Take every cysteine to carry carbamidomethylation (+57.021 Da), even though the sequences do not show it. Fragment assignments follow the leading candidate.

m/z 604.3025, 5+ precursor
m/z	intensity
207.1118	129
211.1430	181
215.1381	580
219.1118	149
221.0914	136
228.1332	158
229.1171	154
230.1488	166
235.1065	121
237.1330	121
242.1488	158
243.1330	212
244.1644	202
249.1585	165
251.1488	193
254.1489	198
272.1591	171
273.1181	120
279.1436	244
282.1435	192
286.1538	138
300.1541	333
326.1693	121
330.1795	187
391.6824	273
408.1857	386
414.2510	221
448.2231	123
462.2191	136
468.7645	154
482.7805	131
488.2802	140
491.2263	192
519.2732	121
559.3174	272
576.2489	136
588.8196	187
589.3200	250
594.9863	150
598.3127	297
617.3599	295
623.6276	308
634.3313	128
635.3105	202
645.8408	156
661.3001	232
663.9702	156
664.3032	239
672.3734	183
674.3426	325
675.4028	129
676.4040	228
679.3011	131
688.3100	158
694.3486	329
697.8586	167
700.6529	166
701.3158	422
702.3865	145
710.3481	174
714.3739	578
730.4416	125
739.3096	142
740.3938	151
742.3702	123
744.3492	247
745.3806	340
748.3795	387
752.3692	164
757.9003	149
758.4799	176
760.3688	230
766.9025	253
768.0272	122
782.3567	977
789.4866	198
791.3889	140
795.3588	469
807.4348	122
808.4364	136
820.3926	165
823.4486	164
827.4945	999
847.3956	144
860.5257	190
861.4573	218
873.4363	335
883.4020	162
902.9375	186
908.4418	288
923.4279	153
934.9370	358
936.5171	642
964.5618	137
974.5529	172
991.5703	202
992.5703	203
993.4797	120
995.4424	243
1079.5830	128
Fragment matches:
244.16: y2 +PK
491.23: y4 +SC
782.36: y7 +PGH
391.68: y7(2+)
883.40: y8 +T
791.39: y14(2+)
272.16: b3 +ALS
661.30: b6 +DHH
760.37: b7 +V
923.43: b8 +Y
462.22: b8(2+)
254.15: b3-18
First choice: ALSDHHVYLEGTLLKPNM[Oxidation]VTPGHSCPK
Est. probability: 90%
Runners-up: none
Theoretical neutral mass: 3016.4899 Da | Precursor mass error: -4.6 ppm | Share of listed intensity explained: 14% | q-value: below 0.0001 | Species: Sparus aurata

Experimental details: This one is from Sparus aurata. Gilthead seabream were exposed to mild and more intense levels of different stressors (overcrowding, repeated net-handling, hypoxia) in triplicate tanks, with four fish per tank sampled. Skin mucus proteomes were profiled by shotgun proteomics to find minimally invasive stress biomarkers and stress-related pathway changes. The digest was prepared with trypsin. Note that the instrument was Q Exactive.